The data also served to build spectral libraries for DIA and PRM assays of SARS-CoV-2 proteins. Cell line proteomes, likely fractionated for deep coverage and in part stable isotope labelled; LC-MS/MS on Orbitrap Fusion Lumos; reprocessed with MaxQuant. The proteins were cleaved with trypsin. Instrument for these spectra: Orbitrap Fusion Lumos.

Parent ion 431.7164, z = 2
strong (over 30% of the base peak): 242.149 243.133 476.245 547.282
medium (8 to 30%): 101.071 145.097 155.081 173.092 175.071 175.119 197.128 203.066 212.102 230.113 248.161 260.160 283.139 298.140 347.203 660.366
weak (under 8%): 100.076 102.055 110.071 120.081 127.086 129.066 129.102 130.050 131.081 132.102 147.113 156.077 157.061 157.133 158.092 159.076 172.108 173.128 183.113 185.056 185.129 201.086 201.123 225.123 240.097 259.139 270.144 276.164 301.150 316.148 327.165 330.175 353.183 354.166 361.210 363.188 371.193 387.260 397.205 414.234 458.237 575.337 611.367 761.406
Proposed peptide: DSLAEATR, probability 0.99
Modifications: none | Calculated mass: 861.4192 Da | Mass error: -1.1 ppm | Explained intensity: 53% | Backbone bonds with an ion: 6 of 7 | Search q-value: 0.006 | Measured neutral mass: 861.418 Da | Stretches of unproven order: D1-S2
Peak assignments: 102.06 [E immonium] | 145.10 [AT-CO internal] | 155.08 [AT-H2O internal] | 157.13 [LA-CO internal] | 158.09 [y1-NH3] | 173.09 [AT internal] | 173.13 [SL-CO internal] | 175.07 [a2] | 175.12 [y1] | 183.11 [SL-H2O internal] | 185.06 [b2-H2O] | 185.13 [LA internal] | 201.09 [AE internal] | 201.12 [SL internal] | 203.07 [b2] | 230.11 [y4-NH3++] | 259.14 [y2-NH3] | 276.16 [y2] | 298.14 [b3-H2O] | 316.15 [b3] | 330.18 [y3-NH3] | 347.20 [y3] | 458.24 [y4-H2O] | 476.25 [y4] | 547.28 [y5] | 660.37 [y6]